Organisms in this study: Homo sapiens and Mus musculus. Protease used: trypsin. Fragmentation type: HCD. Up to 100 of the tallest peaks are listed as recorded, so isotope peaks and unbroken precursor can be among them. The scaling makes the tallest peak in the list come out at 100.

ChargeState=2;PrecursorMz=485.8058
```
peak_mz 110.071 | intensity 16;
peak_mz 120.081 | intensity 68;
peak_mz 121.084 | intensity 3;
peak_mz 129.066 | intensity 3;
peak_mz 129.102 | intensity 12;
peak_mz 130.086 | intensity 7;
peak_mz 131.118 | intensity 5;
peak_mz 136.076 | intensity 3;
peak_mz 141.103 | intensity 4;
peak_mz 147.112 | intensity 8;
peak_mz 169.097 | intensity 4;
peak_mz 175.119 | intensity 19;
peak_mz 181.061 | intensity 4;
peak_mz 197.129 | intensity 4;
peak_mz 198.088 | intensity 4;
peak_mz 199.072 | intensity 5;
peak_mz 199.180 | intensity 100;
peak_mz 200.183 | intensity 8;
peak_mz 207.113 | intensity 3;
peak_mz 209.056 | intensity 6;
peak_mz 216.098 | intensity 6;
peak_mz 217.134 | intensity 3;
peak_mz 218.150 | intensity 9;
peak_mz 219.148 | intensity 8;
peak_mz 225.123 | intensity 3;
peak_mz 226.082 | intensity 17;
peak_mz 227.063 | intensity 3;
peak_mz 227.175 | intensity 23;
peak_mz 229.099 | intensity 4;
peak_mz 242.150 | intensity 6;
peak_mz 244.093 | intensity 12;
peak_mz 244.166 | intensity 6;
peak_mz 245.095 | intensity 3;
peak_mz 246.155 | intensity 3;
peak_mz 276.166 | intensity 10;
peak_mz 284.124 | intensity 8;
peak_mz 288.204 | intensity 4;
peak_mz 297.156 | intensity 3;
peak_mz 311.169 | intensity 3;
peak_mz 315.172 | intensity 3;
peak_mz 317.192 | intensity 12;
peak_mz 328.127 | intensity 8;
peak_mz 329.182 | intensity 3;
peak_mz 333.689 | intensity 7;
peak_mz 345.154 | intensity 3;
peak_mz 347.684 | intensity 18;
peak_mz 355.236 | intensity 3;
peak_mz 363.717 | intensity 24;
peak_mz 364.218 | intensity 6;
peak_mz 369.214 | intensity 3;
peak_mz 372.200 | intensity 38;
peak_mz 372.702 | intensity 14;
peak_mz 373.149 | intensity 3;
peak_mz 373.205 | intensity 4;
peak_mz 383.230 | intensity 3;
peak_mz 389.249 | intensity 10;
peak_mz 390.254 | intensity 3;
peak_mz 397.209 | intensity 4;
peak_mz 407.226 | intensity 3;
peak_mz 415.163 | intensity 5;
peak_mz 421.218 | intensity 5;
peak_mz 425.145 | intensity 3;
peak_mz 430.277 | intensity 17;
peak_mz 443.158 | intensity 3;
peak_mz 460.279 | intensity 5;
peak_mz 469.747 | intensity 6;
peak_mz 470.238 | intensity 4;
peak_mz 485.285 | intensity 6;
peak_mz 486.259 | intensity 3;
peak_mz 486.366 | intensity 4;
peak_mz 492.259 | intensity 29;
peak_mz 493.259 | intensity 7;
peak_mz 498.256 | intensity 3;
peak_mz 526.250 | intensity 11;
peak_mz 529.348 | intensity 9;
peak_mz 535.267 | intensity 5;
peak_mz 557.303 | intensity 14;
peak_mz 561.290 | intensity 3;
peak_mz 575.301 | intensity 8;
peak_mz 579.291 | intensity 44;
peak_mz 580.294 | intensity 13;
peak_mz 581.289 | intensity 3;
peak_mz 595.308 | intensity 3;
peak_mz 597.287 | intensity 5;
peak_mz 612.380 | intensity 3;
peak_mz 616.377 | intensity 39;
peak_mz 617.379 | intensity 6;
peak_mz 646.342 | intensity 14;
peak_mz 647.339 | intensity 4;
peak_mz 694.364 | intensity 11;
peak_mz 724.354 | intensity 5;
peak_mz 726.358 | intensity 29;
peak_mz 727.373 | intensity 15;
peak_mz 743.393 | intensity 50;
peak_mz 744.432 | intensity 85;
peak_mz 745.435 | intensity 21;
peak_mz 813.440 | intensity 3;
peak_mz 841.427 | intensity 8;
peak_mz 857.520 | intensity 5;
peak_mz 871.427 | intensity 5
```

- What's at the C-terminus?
  Arginine, R.

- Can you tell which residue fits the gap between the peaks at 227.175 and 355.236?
  The gap amounts to 128.061; the matching residue is glutamine (Q) at residue mass 128.059.

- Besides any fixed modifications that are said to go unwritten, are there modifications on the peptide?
  None to report.

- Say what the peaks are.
  199.180 is a2+ | 744.432 is y7+ | 616.377 is y6+ | 363.717 is y7-H2O++ | 227.175 is b2+ | 745.435 is y7+ isotope | 175.119 is y1+ | 430.277 is y4+ | 317.192 is y3+ | 529.348 is y5+ | 200.183 is a2+ isotope | 617.379 is y6+ isotope | 364.218 is y7-H2O++ isotope | 857.520 is y8+ | 246.155 is y2+ | 355.236 is b3+ | 329.182 is internal IQS | 311.169 is internal IQS-H2O

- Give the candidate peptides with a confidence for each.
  {"LIQSVIAAR": "almost certain"}